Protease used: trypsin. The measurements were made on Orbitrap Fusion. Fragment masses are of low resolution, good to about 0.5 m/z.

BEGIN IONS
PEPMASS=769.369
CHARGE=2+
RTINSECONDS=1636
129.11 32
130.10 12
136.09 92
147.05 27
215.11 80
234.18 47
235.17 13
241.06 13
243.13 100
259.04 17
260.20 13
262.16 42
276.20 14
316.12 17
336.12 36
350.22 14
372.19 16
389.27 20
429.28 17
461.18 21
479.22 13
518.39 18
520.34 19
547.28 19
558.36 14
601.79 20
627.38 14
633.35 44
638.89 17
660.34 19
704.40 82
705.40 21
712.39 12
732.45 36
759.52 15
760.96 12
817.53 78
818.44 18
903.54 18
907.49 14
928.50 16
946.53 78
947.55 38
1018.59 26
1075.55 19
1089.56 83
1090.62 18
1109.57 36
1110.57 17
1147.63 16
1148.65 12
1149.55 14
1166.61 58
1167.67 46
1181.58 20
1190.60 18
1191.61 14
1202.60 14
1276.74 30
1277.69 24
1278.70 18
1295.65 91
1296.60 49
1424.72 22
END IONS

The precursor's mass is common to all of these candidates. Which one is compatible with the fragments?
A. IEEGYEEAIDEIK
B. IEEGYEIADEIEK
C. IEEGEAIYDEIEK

IEEGYEIADEIEK (B). b and y ion matches: 15 for A, 17 for B and 15 for C.

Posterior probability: 0.99
Assigned peaks: 147.05 = y1 | 276.20 = y2 | 389.27 = y3 | 518.39 = y4 | 633.35 = y5 | 704.40 = y6 | 817.53 = y7 | 946.53 = y8 | 1109.57 = y9 | 1166.61 = y10 | 1295.65 = y11 | 1424.72 = y12 | 243.13 = b2 | 372.19 = b3 | 429.28 = b4 | 1149.55 = b10 | 129.11 = y1-H2O | 928.50 = y8-H2O | 215.11 = a2 | 136.09 = Imm-Y | 705.40 = y6 M+1 | 818.44 = y7 M+1 | 947.55 = y8 M+1 | 1110.57 = y9 M+1 | 1167.67 = y10 M+1 | 1296.60 = y11 M+1